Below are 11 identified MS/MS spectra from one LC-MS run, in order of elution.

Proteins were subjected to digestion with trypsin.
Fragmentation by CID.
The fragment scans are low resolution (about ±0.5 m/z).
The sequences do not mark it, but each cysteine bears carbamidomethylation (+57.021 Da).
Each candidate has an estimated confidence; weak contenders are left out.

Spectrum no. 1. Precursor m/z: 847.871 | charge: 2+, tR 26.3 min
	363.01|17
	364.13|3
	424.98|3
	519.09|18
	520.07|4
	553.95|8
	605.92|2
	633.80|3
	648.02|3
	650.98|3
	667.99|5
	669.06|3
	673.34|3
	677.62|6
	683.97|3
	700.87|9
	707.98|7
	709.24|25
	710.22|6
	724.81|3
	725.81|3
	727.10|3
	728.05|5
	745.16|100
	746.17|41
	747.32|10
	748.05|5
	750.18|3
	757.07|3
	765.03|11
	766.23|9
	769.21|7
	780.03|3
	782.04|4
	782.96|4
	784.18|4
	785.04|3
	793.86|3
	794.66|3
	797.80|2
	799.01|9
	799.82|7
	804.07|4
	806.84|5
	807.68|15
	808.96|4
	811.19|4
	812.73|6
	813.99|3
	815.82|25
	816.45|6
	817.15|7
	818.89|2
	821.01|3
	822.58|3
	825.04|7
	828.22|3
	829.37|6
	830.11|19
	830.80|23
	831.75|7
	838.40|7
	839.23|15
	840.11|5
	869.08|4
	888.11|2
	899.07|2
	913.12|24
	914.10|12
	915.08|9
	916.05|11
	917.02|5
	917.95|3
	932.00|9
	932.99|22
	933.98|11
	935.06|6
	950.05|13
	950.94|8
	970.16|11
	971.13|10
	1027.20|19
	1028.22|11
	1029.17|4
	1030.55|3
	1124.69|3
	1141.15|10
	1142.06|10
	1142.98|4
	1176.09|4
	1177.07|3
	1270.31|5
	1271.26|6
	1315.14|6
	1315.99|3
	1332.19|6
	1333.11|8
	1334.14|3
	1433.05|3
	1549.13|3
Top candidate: YNM[Oxidation]ENGGPAPEGVTDK, 99%
Peaks accounted for: 745.16 = y7 | 746.17 = y7+i | 709.24 = y14(2+) | 913.12 = y9 | 932.99 = b9-NH3 | 1027.20 = y11 | 519.09 = y5 | 363.01 = y3 | 950.05 = b9 | 914.10 = y9+i | 1028.22 = y11+i | 970.16 = y10 | 933.98 = b9-NH3+i | 765.03 = b7-NH3 | 1141.15 = y12 | 799.01 = y8-NH3 | 932.00 = b9-H2O | 950.94 = b9+i | 553.95 = b4 | 707.98 = b6-NH3 | 1332.19 = b13 | 667.99 = b5 | 1270.31 = y13 | 728.05 = y7-NH3 | 520.07 = y5+i | 1176.09 = b11 | 782.04 = b7 | 650.98 = b5-NH3 | 364.13 = y3+i | 424.98 = b3 | 727.10 = y7-H2O | 648.02 = y6

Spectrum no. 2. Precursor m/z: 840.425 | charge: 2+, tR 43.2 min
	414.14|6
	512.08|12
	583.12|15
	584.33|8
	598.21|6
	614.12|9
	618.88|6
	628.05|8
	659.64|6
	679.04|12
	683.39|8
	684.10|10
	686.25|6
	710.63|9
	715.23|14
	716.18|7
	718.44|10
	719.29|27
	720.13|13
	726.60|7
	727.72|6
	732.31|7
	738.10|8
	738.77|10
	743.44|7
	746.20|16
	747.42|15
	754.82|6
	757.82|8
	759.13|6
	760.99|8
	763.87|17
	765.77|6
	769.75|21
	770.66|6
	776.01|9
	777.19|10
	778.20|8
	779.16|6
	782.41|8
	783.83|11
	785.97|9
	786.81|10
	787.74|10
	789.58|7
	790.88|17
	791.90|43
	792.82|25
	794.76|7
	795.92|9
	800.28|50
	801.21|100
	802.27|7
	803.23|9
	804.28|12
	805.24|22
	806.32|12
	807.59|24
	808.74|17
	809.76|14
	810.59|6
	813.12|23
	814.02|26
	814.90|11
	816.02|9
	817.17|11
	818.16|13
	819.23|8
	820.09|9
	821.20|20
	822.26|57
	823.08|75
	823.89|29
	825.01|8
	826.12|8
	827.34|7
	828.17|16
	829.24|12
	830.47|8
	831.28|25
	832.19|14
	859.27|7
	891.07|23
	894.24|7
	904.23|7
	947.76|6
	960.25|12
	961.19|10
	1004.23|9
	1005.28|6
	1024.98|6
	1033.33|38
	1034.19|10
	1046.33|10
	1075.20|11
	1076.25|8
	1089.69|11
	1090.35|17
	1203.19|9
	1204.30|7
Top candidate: IEAYQDTLYAHSLR, 90%
Peaks accounted for: 719.29 = y12(2+) | 831.28 = precursor-H2O(2+) | 821.20 = b7 | 746.20 = y6 | 583.12 = y5 | 960.25 = y8 | 512.08 = y4 | 804.28 = b7-NH3 | 783.83 = y13(2+) | 803.23 = b7-H2O | 859.27 = y7

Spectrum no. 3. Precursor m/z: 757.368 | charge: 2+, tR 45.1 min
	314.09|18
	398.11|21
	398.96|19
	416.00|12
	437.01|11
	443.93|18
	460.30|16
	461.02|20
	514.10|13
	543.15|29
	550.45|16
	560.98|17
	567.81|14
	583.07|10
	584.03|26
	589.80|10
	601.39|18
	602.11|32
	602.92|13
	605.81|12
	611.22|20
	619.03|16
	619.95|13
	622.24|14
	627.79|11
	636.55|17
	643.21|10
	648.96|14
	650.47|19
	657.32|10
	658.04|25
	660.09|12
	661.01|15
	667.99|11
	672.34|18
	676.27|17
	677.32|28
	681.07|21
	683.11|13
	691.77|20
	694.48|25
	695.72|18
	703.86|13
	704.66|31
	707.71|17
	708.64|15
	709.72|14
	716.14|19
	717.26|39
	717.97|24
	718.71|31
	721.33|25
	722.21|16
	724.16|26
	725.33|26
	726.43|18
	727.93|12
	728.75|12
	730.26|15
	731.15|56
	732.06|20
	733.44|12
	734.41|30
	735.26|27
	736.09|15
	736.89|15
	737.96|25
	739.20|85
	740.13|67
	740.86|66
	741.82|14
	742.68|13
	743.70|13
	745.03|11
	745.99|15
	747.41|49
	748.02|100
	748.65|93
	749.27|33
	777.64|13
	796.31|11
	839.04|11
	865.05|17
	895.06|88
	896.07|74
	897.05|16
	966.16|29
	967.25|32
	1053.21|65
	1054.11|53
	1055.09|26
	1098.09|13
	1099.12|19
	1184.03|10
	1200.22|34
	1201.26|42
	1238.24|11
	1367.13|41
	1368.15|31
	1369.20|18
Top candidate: GNAAFSAGNYTEAIK, 99%
Peaks accounted for: 748.02 = precursor-H2O(2+) | 895.06 = y8 | 1053.21 = y10 | 1367.13 = b14 | 1200.22 = y11 | 1368.15 = b14+i | 966.16 = y9 | 724.16 = y6 | 658.04 = b8-H2O | 461.02 = b5 | 443.93 = b5-NH3 | 560.98 = y5 | 619.03 = b7

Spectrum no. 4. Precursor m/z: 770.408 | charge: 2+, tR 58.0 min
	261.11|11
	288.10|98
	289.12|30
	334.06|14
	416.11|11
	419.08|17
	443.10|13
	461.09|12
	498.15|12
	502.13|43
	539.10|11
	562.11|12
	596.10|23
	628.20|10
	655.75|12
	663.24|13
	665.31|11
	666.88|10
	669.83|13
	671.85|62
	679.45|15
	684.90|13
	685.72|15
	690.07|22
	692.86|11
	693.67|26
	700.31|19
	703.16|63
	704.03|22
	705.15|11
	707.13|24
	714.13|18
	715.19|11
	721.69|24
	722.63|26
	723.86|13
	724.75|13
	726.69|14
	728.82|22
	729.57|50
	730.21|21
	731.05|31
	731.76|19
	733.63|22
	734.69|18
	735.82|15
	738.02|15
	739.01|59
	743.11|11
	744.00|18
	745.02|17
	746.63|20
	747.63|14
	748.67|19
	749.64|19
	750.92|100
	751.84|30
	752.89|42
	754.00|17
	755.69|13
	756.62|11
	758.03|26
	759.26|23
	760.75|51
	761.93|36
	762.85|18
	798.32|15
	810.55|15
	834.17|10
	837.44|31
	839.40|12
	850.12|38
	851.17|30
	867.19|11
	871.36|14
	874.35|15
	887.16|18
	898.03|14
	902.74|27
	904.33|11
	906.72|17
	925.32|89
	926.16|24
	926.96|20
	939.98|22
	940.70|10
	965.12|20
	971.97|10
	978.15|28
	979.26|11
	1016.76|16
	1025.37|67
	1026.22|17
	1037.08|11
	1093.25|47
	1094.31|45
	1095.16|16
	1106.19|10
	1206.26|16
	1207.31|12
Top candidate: IGYIDQFGTEAVVK, 90%
Peaks accounted for: 703.16 = y7 | 1093.25 = y10 | 850.12 = y8 | 978.15 = y9 or b9-NH3 | 704.03 = y7+i | 690.07 = b6 | 419.08 = a4 | 1206.26 = y11 | 334.06 = b3 | 562.11 = b5 | 1207.31 = y11+i | 416.11 = y4 | 1106.19 = b10-H2O

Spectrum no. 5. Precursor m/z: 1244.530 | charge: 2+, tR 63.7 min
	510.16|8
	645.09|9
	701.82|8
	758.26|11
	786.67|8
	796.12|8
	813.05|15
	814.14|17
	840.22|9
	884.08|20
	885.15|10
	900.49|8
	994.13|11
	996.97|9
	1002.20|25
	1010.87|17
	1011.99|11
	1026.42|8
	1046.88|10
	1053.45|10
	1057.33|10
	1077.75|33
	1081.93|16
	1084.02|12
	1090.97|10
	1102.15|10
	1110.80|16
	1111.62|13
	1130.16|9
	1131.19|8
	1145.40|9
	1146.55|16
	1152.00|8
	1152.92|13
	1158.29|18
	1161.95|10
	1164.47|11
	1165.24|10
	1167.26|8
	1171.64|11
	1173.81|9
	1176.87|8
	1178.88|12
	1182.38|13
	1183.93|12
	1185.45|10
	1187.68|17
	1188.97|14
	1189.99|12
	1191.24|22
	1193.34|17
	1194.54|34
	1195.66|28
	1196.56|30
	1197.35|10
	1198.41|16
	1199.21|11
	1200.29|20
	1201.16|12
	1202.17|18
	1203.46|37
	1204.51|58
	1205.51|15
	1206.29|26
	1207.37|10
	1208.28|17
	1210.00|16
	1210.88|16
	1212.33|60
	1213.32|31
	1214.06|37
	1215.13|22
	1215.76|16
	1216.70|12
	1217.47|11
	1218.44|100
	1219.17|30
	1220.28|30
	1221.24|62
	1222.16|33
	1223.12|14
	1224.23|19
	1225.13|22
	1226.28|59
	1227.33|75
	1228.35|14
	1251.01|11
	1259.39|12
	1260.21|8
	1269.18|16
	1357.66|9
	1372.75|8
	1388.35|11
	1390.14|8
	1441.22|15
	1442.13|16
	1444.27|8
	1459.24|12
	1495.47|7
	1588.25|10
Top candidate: EGPDEEDQEAEEQDEIEEIVR, 90%
Peaks accounted for: 758.26 = y6 | 510.16 = b5-H2O | 900.49 = b8

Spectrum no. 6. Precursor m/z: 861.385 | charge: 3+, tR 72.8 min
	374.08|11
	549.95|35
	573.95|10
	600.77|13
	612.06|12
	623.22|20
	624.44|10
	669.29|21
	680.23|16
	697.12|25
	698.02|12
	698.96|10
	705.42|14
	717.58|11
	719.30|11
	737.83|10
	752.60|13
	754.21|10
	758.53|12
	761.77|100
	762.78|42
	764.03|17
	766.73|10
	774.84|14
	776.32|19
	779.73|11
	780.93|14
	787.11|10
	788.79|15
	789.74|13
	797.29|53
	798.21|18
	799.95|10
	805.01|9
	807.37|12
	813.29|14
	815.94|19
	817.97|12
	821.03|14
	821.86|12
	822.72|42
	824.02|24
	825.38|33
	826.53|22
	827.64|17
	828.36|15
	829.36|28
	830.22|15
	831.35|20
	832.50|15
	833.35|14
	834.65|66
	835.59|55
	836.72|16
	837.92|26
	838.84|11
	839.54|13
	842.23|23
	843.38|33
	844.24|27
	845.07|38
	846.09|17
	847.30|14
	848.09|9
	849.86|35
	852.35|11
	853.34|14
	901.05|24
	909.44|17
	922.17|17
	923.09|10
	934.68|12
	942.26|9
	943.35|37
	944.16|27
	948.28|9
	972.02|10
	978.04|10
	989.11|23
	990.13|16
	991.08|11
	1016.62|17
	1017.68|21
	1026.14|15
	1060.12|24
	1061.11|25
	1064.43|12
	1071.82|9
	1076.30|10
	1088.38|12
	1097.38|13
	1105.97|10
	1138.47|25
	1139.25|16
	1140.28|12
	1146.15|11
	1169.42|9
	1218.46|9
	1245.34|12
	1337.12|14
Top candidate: ILFGPSCAANDVNYAEYFNECK, 99%
Peaks accounted for: 761.77 = b14(2+) | 797.29 = b15(2+) | 943.35 = b17(2+) | 549.95 = y4 | 1138.47 = b20(2+) | 697.12 = y5 | 1060.12 = y8 | 989.11 = y7 | 623.22 = b12(2+) | 776.32 = y12(2+) | 990.13 = y7+i | 680.23 = b13(2+) | 1337.12 = y10 | 698.02 = y5+i | 1245.34 = b12 | 1146.15 = b11 | 374.08 = b3 | 1076.30 = y18(2+) | 1218.46 = b21(2+)

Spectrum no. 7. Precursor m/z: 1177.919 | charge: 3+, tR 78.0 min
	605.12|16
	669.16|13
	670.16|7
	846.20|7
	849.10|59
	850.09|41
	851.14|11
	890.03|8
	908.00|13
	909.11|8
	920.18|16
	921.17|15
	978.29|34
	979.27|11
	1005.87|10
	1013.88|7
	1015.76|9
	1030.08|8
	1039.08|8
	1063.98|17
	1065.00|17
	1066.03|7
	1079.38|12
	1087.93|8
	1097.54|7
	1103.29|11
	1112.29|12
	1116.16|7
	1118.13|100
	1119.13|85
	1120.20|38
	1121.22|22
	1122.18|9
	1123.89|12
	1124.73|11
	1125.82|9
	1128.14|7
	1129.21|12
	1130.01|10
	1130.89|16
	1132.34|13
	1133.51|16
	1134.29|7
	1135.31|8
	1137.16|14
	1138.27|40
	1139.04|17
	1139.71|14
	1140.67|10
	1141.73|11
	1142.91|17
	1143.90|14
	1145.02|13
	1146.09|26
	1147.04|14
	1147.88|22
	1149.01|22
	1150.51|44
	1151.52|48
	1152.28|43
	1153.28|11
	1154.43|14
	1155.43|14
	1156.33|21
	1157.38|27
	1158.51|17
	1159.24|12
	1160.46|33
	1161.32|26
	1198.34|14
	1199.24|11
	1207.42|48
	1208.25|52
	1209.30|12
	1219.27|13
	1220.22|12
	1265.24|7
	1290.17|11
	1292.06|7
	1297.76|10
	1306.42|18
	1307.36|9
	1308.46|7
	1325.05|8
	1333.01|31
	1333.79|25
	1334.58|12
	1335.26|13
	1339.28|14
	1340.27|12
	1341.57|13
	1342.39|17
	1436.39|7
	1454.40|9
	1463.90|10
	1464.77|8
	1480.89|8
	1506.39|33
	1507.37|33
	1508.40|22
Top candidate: [Acetyl]-SAAAAVRPLVTVQTVDSDMATDATPTAPFPDVM[Oxidation]K, 90%
Peaks accounted for: 1118.13 = y10 | 1119.13 = y10+i | 849.10 = y7 | 1207.42 = b24(2+) | 850.09 = y7+i | 978.29 = b10 | 1160.46 = b12-H2O | 1507.37 = y14+i | 1506.39 = y14 | 1333.01 = b27-H2O(2+) | 1161.32 = b12-H2O+i | 1306.42 = b13 or b26(2+) | 1063.98 = b21(2+) or y30(3+) | 920.18 = y8 | 605.12 = y5 | 1219.27 = y11 | 669.16 = b7 | 1220.22 = y11+i | 1079.38 = b11 | 979.27 = b10+i | 1290.17 = y12 | 1463.90 = b29(2+) | 670.16 = b7+i

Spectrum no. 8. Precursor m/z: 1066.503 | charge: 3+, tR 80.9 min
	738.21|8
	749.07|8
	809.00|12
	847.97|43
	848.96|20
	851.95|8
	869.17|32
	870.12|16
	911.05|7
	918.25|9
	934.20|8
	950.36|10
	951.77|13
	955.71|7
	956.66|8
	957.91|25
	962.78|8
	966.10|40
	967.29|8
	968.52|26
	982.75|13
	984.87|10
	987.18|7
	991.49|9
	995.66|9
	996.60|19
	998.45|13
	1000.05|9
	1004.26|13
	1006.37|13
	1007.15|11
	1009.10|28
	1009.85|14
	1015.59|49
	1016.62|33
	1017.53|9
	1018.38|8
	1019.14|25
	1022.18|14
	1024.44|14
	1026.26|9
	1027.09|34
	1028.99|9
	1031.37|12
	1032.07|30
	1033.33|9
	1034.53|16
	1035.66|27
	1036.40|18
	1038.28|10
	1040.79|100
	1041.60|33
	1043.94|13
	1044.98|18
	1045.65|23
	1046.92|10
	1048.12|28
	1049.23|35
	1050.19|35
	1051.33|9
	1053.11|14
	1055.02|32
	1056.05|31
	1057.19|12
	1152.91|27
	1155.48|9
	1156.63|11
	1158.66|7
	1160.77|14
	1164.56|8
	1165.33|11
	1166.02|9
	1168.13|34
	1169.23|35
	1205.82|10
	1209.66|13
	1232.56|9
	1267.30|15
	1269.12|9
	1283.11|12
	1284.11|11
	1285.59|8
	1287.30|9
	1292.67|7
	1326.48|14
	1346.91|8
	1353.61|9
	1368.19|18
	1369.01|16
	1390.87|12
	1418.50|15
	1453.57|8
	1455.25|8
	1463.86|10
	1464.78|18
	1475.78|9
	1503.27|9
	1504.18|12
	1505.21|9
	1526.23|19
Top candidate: TAVM[Oxidation]QSFIEDHIDPSGWVLWDQYTNTK, 99%
Peaks accounted for: 1015.59 = b18(2+) | 847.97 = y14(2+) | 966.10 = b17(2+) | 1168.13 = y9 | 1055.02 = y8 | 869.17 = y7 | 870.12 = y7+i | 1267.30 = y10 | 1418.50 = b24(2+) | 1503.27 = b13 | 1453.57 = y11 | 1164.56 = b20(2+)

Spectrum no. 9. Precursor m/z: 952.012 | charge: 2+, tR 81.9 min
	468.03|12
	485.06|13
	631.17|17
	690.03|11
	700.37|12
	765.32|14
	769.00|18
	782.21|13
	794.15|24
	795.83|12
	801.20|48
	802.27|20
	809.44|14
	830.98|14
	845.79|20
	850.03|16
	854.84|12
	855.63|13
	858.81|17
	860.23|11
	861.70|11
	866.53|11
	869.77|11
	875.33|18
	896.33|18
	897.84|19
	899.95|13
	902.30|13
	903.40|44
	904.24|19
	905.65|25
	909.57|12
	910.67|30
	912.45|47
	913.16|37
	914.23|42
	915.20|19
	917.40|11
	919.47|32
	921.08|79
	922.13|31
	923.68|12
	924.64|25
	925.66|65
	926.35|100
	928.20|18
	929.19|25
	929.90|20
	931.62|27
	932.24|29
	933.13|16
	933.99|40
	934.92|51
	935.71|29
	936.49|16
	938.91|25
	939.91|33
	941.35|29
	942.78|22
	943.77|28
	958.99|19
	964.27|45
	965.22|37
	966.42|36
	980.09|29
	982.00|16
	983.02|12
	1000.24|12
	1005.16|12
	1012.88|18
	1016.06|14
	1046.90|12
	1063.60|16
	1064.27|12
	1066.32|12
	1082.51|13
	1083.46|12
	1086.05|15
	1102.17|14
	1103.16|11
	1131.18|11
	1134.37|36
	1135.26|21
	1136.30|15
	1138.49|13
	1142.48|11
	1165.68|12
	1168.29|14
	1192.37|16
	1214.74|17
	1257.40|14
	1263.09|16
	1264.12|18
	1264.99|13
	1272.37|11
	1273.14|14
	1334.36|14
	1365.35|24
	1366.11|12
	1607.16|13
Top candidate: APELQTEAVYGLTEILR, 85%
Peaks accounted for: 801.20 = y7 | 964.27 = y8 | 1134.37 = y10 | 942.78 = precursor-H2O(2+) | 1135.26 = y10+i | 802.27 = y7+i | 769.00 = b7 | 631.17 = y5 | 1102.17 = b10 | 1103.16 = b10+i | 1272.37 = b12

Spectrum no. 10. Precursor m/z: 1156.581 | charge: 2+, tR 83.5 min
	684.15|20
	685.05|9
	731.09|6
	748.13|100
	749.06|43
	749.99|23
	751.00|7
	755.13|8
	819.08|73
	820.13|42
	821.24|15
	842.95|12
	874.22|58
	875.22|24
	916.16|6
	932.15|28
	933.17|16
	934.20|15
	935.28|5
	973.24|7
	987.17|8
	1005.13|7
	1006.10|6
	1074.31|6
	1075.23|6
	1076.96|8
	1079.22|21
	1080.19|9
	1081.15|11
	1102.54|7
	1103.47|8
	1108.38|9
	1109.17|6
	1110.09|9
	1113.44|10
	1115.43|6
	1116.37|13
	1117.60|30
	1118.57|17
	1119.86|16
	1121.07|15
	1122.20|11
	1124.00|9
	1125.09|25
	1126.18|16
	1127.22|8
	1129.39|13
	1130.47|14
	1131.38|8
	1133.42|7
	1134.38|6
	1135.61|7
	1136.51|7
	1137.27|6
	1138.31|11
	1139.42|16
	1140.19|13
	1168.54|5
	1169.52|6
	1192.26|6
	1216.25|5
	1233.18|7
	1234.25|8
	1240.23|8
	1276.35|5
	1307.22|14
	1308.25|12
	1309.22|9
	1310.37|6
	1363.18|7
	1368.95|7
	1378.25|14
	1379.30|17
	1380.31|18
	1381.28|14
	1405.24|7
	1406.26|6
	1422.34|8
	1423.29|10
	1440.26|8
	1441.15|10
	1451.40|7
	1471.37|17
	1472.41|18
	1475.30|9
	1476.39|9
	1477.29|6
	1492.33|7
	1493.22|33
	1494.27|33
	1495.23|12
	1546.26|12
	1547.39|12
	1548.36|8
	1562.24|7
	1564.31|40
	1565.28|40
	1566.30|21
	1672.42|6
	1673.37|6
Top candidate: YATGDEIALADLFLAPQM[Oxidation]GATK, 90%
Peaks accounted for: 748.13 = y7 | 819.08 = y8 | 749.06 = y7+i | 820.13 = y8+i | 1565.28 = b15+i | 1564.31 = b15 | 932.15 = y9 | 1079.22 = y10 | 1380.31 = b13 | 933.17 = y9+i | 1381.28 = b13+i | 1307.22 = y12 | 1378.25 = y13 | 1308.25 = y12+i | 1080.19 = y10+i | 987.17 = b10-H2O | 1233.18 = b12 | 1005.13 = b10 | 1192.26 = y11 | 916.16 = b9-H2O | 731.09 = y7-NH3

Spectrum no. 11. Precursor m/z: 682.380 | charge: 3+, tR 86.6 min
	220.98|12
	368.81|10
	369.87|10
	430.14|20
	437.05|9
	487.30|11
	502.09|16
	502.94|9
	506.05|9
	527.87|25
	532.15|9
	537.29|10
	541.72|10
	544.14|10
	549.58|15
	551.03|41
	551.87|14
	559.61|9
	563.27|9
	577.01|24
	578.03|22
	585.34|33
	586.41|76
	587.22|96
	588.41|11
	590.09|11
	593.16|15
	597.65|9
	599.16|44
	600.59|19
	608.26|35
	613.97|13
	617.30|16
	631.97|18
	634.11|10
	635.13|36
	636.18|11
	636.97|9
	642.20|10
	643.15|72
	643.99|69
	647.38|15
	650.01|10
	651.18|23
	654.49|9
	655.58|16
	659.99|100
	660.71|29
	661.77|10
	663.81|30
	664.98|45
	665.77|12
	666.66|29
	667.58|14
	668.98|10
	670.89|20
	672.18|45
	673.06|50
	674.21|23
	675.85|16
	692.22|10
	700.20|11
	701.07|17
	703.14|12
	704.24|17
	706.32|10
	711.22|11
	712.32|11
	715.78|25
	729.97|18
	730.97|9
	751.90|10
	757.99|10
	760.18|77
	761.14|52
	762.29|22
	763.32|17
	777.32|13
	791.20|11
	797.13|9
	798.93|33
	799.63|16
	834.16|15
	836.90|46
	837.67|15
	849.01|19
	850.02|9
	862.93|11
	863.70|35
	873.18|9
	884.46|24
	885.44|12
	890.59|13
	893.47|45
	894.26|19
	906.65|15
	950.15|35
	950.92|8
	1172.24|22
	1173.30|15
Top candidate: LYAAICAAPAVALGSWGLLK, 90%
Peaks accounted for: 587.22 = b12(2+) | 760.18 = y7 | 643.15 = b13(2+) | 836.90 = b17(2+) | 893.47 = b18(2+) | 672.18 = b14(2+) | 950.15 = b19(2+) | 430.14 = y4 | 502.09 = b10(2+) | 692.22 = b6 | 642.20 = y13(2+)